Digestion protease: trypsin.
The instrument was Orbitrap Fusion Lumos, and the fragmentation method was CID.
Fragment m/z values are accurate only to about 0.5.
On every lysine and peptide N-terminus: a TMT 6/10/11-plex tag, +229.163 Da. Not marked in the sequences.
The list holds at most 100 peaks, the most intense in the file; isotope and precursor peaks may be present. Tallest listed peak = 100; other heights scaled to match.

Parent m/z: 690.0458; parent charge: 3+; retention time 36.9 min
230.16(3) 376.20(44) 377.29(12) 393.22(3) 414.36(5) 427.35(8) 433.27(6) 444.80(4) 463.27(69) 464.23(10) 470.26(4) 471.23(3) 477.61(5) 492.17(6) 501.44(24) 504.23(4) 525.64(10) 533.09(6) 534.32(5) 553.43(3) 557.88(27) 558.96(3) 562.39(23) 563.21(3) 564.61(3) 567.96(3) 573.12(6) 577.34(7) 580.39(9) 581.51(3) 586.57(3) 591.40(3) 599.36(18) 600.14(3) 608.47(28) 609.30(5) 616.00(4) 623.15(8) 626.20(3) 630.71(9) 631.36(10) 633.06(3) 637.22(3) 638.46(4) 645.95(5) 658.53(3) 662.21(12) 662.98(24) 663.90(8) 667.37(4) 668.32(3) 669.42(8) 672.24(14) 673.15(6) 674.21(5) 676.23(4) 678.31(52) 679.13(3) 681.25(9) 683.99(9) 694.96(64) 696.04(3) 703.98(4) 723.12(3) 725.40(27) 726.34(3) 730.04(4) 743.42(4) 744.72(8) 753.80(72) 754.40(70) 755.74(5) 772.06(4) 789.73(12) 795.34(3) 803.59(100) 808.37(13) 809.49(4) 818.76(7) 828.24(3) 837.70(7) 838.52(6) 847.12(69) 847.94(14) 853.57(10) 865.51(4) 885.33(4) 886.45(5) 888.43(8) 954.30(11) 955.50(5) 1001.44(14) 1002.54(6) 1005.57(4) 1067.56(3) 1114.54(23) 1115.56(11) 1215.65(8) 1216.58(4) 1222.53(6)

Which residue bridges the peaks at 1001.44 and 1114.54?
A residue mass of 113.08, that of leucine or isoleucine (L/I), matches the observed gap of 113.10.

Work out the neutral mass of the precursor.
2067.116 Da, found by subtracting 1.00728 from the m/z and multiplying the difference by 3.

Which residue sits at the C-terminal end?
Lysine, symbol K.

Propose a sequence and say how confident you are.
FGGGNPELLTQM(diox)VSK (high, 90%)

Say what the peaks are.
376.20,y1
427.35,y5++
463.27,y2
464.23,y2 M+1
501.44,b8++
557.88,b9++
562.39,y3
563.21,y3 M+1
599.36,b10-H2O++
608.47,b10++
662.21,b5
672.24,b11++
683.99,prec-H2O+++
694.96,y10-H2O++
703.98,y10++
725.40,y4
726.34,y4 M+1
753.80,b12++
789.73,y12++
803.59,b13++
847.12,b14++
853.57,y5
888.43,b7
954.30,y6
1001.44,b8
1002.54,b8 M+1
1067.56,y7
1114.54,b9
1115.56,b9 M+1
1215.65,b10
1216.58,b10 M+1

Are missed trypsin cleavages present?
Missed cleavages: none.

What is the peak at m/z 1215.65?
Ion: b10. m/z: 1215.65. Corresponds to the first 10 residues (FGGGNPELLT), charge 1+.

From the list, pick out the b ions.
b5, b7, b8, b9, b10, b11, b12, b13 and b14.

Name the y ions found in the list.
y1, y2, y3, y4, y5, y6, y7, y10 and y12.